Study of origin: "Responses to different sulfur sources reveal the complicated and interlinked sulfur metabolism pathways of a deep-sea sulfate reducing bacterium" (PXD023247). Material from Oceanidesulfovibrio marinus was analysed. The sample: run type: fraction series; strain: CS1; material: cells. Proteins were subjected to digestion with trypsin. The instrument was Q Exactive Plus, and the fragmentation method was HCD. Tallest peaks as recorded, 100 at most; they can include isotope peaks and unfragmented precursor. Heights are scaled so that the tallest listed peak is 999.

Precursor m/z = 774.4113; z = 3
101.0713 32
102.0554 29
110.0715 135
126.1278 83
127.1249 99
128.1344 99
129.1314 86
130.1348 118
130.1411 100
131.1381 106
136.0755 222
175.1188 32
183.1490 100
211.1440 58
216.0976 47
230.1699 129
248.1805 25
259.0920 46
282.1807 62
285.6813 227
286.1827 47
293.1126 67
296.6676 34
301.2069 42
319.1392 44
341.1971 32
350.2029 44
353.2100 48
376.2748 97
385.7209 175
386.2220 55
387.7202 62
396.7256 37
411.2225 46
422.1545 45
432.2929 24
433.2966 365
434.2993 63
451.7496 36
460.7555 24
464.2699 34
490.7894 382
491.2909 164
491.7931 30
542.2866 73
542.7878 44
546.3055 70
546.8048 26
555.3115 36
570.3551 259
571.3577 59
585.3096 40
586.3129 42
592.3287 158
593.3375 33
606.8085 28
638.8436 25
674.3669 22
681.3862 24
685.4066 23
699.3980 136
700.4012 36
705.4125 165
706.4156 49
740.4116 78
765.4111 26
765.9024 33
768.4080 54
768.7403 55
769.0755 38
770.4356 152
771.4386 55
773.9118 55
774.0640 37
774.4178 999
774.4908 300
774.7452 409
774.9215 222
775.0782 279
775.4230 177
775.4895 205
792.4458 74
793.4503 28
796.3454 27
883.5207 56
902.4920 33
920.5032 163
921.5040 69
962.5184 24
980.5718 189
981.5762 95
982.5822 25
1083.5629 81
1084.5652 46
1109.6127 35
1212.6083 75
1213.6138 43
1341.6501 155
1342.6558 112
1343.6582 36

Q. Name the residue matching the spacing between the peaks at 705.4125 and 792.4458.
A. The gap is 87.0333, which matches serine (S), residue mass 87.0320.

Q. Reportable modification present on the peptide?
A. Yes. Modification list: a TMT 6/10/11-plex tag on the N-terminus and a TMT 6/10/11-plex tag on K16.

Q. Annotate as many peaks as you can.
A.
- 376.2748: y1 +K[TMT6plex]
- 433.2966: y2 +G
- 570.3551: y3 +H
- 285.6813: y3++
- 699.3980: y4 +E
- 350.2029: y4++
- 770.4356: y5 +A
- 385.7209: y5++
- 883.5207: y6 +I
- 980.5718: y7 +P
- 490.7894: y7++
- 1109.6127: y8 +E
- 555.3115: y8++
- 301.2069: b1 +[TMT6plex]-A
- 464.2699: b2 +Y
- 592.3287: b3 +Q
- 705.4125: b4 +I
- 792.4458: b5 +S
- 920.5032: b6 +Q
- 1083.5629: b7 +Y
- 1212.6083: b8 +E
- 1341.6501: b9 +E
- 681.3862: y4-H2O
- 341.1971: y4-H2O++
- 546.3055: y8-H2O++
- 902.4920: b6-H2O
- 768.4080: precursor-H2O+++
- 183.1490: internal-PI-CO
- 211.1440: internal-PI
- 216.0976: internal-SQ
- 259.0920: internal-EE
- 282.1807: internal-PIA
- 293.1126: internal-YE
- 411.2225: internal-EPIA
- 422.1545: internal-YEE
- 101.0713: Q immonium
- 102.0554: E immonium
- 110.0715: H immonium
- 136.0755: Y immonium
- 230.1699: cleaved tag
- 126.1278: reporter
- 127.1249: reporter
- 128.1344: reporter
- 129.1314: reporter
- 130.1348: reporter
- 130.1411: reporter
- 131.1381: reporter
- 286.1827: y3++ 13C
- 386.2220: y5++ 13C
- 434.2993: y2 13C
- 491.2909: y7++ 13C
- 491.7931: y7++ 13C2
- 546.8048: y8-H2O++ 13C
- 571.3577: y3 13C
- 593.3375: b3 13C
- 700.4012: y4 13C
- 706.4156: b4 13C
- 768.7403: precursor-H2O+++ 13C
- 769.0755: precursor-H2O+++ 13C2
- 771.4386: y5 13C
- 793.4503: b5 13C
- 921.5040: b6 13C
- 981.5762: y7 13C
- 982.5822: y7 13C2
- 1084.5652: b7 13C
- 1213.6138: b8 13C
- 1342.6558: b9 13C
- 1343.6582: b9 13C2

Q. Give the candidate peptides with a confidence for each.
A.
* [TMT6plex]-AYQISQYEEPIAEHGK[TMT6plex] 99%

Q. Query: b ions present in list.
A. b1, b2, b3, b4, b5, b6, b7, b8 and b9.

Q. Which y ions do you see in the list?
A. y1, y2, y3, y4, y5, y6, y7 and y8.

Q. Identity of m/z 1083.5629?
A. m/z 1083.5629: b7, the first 7 residues (AYQISQY), charge 1+.